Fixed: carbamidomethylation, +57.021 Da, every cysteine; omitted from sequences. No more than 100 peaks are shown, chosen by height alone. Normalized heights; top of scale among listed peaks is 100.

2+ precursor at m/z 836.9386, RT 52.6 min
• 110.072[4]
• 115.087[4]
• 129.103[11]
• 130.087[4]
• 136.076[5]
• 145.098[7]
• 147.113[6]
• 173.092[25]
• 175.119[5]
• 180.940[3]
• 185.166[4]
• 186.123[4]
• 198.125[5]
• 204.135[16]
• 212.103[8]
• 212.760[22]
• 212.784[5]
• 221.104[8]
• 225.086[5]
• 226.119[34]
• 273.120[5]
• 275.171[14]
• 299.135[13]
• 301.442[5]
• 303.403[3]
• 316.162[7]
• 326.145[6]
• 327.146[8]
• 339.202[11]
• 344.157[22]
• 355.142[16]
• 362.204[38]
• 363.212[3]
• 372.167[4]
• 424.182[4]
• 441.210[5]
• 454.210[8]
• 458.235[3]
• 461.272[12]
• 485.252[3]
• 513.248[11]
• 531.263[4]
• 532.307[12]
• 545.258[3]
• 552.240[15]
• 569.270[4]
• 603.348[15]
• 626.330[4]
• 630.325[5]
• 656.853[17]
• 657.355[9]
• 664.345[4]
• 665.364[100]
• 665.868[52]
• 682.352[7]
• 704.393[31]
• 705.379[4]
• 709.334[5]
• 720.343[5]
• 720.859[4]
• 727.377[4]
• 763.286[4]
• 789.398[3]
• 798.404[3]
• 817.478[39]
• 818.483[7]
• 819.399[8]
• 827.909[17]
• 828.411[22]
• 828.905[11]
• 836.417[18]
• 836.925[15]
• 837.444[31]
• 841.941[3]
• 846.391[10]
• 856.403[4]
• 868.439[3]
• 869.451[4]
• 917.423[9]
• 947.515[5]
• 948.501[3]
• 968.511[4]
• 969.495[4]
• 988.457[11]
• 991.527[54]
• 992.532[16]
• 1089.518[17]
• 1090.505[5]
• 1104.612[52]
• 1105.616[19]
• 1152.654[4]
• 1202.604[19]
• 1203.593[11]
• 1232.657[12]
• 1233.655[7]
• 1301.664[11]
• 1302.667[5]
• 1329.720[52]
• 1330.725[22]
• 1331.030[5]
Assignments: no ion series assigned
Peptide call: no peptide assigned

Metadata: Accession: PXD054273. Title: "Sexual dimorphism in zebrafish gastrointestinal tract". The sample was sourced from Danio rerio. Label-free proteomics of the zebrafish gastrointestinal tract to identify proteins underlying sexual dimorphism in digestion, absorption and drug metabolism. Sample details: material: gastrointestinal tract. Digestion protease: trypsin. Precursors were fragmented using HCD; instrument: Q Exactive HF.